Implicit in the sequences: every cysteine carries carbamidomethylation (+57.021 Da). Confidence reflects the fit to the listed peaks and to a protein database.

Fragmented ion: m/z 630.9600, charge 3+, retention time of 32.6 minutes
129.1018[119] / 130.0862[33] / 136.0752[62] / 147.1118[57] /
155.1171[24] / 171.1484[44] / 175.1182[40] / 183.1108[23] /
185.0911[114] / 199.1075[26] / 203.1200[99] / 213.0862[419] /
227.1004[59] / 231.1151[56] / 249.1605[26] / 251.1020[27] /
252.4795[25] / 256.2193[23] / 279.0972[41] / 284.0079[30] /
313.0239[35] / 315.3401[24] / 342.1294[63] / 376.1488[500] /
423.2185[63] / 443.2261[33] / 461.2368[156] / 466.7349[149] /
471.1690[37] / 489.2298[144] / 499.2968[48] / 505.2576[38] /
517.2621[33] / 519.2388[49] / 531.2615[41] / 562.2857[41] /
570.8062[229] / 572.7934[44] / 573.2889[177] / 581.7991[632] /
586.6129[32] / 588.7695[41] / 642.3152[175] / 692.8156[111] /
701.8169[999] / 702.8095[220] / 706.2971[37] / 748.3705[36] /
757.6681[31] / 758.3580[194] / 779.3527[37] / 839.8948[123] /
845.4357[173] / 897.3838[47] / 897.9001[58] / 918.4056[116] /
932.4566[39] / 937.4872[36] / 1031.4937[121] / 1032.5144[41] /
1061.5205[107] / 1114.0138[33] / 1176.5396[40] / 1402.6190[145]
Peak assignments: 147.1118 y1 +K, 519.2388 y4 +EQD, 748.3705 y6 +TK, 845.4357 y7 +P, 423.2185 y7^2, 932.4566 y8 +S, 466.7349 y8^2, 1061.5205 y9 +E, 531.2615 y9^2, 1176.5396 y10 +D, 588.7695 y10^2, 1402.6190 y12 +PE, 701.8169 y12^2, 758.3580 y13^2 +L, 839.8948 y14^2 +Y, 213.0862 b2 +PD, 376.1488 b3 +Y, 489.2298 b4 +L, 129.1018 y1-18, 130.0862 y1-17, 692.8156 y12-18^2, 185.0911 a2, 461.2368 a4, 199.1075 internal PT, 227.1004 internal PE, 251.1020 internal DY-28, 279.0972 internal DY, 342.1294 internal PED, 471.1690 internal PEDE, 136.0752 Imm-Y
Possible identities: {"PDYLPEDESPTKEQDK": "99%"}
Calculated mass: 1889.8531 Da
Mass error: +2.7 ppm
Explained intensity: 61%
Bond coverage: 10 of 15
Protein: Armadillo repeat-containing protein 1 (ARMC1, Q9NVT9)
Location: 238-253
Measured neutral mass: 1889.858 Da

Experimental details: The origin of the sample is Homo sapiens. Fragmentation | HCD.